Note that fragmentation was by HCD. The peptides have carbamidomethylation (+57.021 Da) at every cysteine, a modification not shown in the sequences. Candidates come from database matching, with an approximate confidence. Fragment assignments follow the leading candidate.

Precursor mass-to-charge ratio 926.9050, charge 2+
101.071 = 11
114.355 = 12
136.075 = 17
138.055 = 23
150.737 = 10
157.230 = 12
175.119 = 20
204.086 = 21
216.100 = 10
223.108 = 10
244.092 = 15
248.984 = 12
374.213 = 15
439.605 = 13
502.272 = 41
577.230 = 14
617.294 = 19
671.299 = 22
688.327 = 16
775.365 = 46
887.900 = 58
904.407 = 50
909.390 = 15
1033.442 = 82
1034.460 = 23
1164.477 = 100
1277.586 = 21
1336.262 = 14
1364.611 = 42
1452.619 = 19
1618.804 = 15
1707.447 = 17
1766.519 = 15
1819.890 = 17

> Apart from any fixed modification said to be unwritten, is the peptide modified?
No reportable modification.

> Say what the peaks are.
| m/z | ion |
|---|---|
| 175.119 | y1 +R |
| 374.213 | y3 +AQ |
| 502.272 | y4 +Q |
| 617.294 | y5 +D |
| 688.327 | y6 +A |
| 775.365 | y7 +S |
| 904.407 | y8 +E |
| 1033.442 | y9 +E |
| 1164.477 | y10 +M |
| 1277.586 | y11 +L |
| 1364.611 | y12 +S |
| 671.299 | b7-H2O |
| 244.092 | DQ internal |
| 101.071 | Imm-Q |

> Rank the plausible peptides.
1. SADQSSLMEESADQAQR | 99%

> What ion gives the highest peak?
Identity of m/z 1164.477: y10 - the last 10 residues (MEESADQAQR), charge 1+.

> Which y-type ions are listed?
y1, y3, y4, y5, y6, y7, y8, y9, y10, y11 and y12.